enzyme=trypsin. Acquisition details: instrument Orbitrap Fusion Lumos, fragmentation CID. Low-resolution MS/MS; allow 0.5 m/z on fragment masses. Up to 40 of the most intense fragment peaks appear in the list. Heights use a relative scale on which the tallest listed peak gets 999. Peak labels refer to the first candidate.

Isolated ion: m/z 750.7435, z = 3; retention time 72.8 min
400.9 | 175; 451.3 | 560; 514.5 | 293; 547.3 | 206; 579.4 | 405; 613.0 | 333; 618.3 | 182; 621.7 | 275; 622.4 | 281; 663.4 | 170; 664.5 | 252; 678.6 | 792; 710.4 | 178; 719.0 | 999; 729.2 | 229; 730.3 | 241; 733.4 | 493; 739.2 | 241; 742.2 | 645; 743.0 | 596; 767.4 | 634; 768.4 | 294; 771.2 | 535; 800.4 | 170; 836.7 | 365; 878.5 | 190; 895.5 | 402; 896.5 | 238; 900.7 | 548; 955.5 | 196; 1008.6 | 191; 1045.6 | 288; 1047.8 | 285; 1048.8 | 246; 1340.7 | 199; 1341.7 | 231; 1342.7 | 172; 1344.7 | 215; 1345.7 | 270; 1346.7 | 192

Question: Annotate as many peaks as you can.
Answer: 451.3 -> y1; 579.4 -> y2; 710.4 -> y3; 767.4 -> y4; 895.5 -> y5; 1008.6 -> y6; 663.4 -> b4; 800.4 -> b5; 400.9 -> b5(2+); 514.5 -> b7(2+); 621.7 -> b9(2+); 678.6 -> b10(2+); 742.2 -> b11(2+); 771.2 -> b12(2+); 836.7 -> b13(2+); 900.7 -> b14(2+); 878.5 -> y5-17; 733.4 -> b11-18(2+); 768.4 -> y4 iso1; 896.5 -> y5 iso1

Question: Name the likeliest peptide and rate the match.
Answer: (+304.21)-DTAAHVQSQLQGMQK(+304.21) (99%)

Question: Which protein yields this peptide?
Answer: Laminin subunit alpha-5 (Lama5, F1MAN8), residues 2639 to 2653 (shared; other genes: 1).